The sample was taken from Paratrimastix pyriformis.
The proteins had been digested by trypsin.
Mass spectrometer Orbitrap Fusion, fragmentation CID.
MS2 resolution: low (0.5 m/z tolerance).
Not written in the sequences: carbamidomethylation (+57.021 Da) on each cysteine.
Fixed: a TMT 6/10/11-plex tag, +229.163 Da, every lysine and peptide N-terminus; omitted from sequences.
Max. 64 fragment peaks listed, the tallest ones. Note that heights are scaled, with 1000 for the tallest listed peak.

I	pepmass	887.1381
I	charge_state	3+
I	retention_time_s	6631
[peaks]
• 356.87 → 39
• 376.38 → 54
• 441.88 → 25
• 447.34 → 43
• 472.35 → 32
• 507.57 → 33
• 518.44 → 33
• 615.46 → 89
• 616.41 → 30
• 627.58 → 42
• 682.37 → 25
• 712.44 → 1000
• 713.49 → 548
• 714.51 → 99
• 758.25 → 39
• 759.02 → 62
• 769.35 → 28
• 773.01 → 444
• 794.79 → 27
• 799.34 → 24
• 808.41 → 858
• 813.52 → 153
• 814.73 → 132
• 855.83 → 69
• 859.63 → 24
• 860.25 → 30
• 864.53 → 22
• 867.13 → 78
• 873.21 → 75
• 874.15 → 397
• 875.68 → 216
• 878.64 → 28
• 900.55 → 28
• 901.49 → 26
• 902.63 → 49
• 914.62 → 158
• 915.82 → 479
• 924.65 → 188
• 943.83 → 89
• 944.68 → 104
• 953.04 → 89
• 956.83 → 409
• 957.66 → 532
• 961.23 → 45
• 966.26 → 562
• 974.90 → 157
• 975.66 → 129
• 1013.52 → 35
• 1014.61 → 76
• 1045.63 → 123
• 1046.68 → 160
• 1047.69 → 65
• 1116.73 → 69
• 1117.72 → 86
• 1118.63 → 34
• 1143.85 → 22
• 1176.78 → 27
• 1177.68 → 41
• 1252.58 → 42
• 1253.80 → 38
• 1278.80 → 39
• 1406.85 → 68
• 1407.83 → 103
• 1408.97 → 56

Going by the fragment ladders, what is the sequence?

Charge 3+ and m/z 887.1381 put the neutral mass of the precursor at 2658.392 Da.

y ions: C-terminus first, starting mass water plus a proton (19.018):
y1 376.38: +357.36 = K(+229.16)
y2 447.34: +70.96 = A
y3 518.44: +71.10 = A
y4 615.46: +97.02 = P
y5 712.44: +96.98 = P
y6 813.52: +101.08 = T
y7 914.62: +101.10 = T
y8 1045.63: +131.01 = M
y9 1116.73: +71.10 = A
The whole peptide (MH+) lies 1542.67 above the last y ion, matching an unresolved gap

b ladder (N-terminus first), start = proton (1.007):
b2 472.35: +471.34 = possibly E + L/I, or N + Q, after taking off the terminal +229.16
b4 682.37: +210.02 = possibly L/I + P
b5 769.35: +86.98 = S
b6 900.55: +131.20 = M
b7 1013.52: +112.97 = L/I
b8 1176.78: +163.26 = Y
b10 1406.85: +230.07 = possibly D + D, or E + T, or M + V

Between the cleavages of b 1406.85 and y 1116.73, by the precursor mass: 136.83 = H

Together the steps give {471.34}{210.02}SMLY{230.07}HAMTTPPAAK, with each open stretch written as its mass. L stands for leucine or isoleucine, which have the same mass.

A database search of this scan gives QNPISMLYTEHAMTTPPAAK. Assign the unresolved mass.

- [+229.1629]-QN: calculated 471.264, observed 471.34
- PI: calculated 210.137, observed 210.02
- TE: calculated 230.090, observed 230.07
Its calculated mass is 2658.392 Da, and the precursor gives 2658.392.

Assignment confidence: 99%
Peak annotations: y5²⁺ 356.87, y1 376.38, y2 447.34, b2 472.35, y3 518.44, y4 615.46, y4 isotope 616.41, y10²⁺ 627.58, b4 682.37, y5 712.44, y5 isotope 713.49, b5 769.35, b12²⁺ 808.41, y6 813.52, b13-H2O²⁺ 864.53, b6 900.55, y7 914.62, b15²⁺ 974.90, b7 1013.52, y8 1045.63, y9 1116.73, b8 1176.78, b10 1406.85